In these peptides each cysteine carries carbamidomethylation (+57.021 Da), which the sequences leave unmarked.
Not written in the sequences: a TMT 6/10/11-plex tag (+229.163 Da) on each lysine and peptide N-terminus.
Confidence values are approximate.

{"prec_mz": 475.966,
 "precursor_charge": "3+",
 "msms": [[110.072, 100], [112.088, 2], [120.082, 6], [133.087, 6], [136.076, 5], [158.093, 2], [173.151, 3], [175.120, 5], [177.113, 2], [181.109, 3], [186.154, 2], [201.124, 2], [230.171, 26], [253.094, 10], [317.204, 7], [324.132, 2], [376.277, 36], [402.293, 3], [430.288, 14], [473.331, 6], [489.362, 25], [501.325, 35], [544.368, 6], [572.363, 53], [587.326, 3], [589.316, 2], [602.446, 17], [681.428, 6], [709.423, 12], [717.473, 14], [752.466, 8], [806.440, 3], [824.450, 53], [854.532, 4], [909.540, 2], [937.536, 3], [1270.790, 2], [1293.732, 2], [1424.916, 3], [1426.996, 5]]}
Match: SLAAHDLIK
Match confidence: almost certain
Mods: only the fixed ones
Calculated mass: 1424.8757 Da
Intensity explained: 87%
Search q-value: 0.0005
Protein match: Predicted RNA-binding protein containing KH domain (H16_A2449, Q0K8Y3)
Protein's organism: Cupriavidus necator
Residues whose order the peaks leave open: none
Peak assignments: imm(H) (110.072), cleaved tag (230.171), int HD (253.094), b1 (317.204), int AHD (324.132), y1 (376.277), a2 (402.293), b2 (430.288), a3 (473.331), y2 (489.362), b3 (501.325), a4 (544.368), b4 (572.363), y3 (602.446), a5 (681.428), b5 (709.423), y4 (717.473), b6-H2O (806.440), b6 (824.450), y5 (854.532), a7 (909.540), b7 (937.536)

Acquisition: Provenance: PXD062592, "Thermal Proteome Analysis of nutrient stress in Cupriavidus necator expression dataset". Material from Cupriavidus necator H16 was analysed. Sample conditions: strain: H16; material: cells. Proteins were proteolysed with trypsin. Mass spectrometer: Q Exactive. Multiply charged fragments may be listed at their singly charged m/z, since the data were charge-deconvoluted.